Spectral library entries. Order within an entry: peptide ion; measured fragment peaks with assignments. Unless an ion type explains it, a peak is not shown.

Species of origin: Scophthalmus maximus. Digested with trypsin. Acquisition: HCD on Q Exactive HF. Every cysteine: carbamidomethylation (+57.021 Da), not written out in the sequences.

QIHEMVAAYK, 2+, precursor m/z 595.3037
110.0711 58 immonium H
129.1023 62 y1-H2O
130.0863 33 y1-NH3
136.0755 43 immonium Y
147.1130 74 y1
214.1548 26 a2
224.1378 11 b2-H2O
310.1764 31 y2
362.1825 11 b3-NH3
381.2098 9 y3
452.2496 14 y4
474.7346 57 y8²⁺
491.2256 10 b4-NH3
531.2785 19 y9²⁺
551.3124 10 y5
586.2996 60 precursor-H2O²⁺
586.7972 100 precursor-NH3²⁺
665.3370 11 y6-NH3
682.3566 15 y6
721.3336 17 b6-NH3
792.3771 16 b7-NH3
811.4066 28 y7
863.4165 10 b8-NH3
948.4575 39 y8
Confidence: confident, 99%

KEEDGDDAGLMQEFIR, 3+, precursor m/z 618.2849
120.0807 21 immonium F
129.1141 4 immonium R
143.1174 14 internal-GL-CO
171.1127 3 internal-GL
175.1187 24 y1
260.1065 10 internal-MQ
271.1768 3 y2-NH3
288.2027 11 y2
337.6870 6 y5-H2O²⁺
346.6897 5 y5²⁺
387.1892 4 b3
403.2089 2 y6-H2O²⁺
403.6993 6 y6-NH3²⁺
405.1797 3 internal-QEF
412.2137 15 y6²⁺
430.6706 3 b8²⁺
435.2713 25 y3
459.1799 5 b9²⁺
502.2169 5 b4
515.7249 3 b10²⁺
546.2997 3 y4-H2O
564.3140 52 y4
674.2603 7 b6
692.3726 100 y5
771.2809 5 b7-H2O
789.2834 34 b7
806.3895 7 y6-NH3
823.4129 98 y6
860.3351 7 b8
899.3434 11 b9-H2O
917.3473 84 b9
936.4989 10 y7
993.5175 20 y8
1002.4418 8 a10
1012.4283 7 b10-H2O
1030.4319 52 b10
1161.4707 9 b11
Confidence: confident, 99%

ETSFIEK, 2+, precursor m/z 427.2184
120.0807 100 immonium F
129.1022 32 y1-H2O
130.0863 22 y1-NH3
147.1127 50 y1
161.0921 3 internal-TS-CO
189.0863 4 internal-TS
203.1013 10 a2
207.1128 23 internal-SF-CO
213.0873 18 b2-H2O
215.1404 4 internal-IE-CO
235.1084 12 internal-SF
243.1340 8 internal-IE
258.1449 44 y2-H2O
268.6578 3 y4²⁺
276.1555 52 y2
300.1197 6 b3-H2O
312.1774 18 y5²⁺
389.2404 55 y3
447.1891 9 b4-H2O
536.3086 30 y4
605.3252 7 y5-H2O
623.3400 60 y5
724.3936 9 y6
Confidence: confident, 99%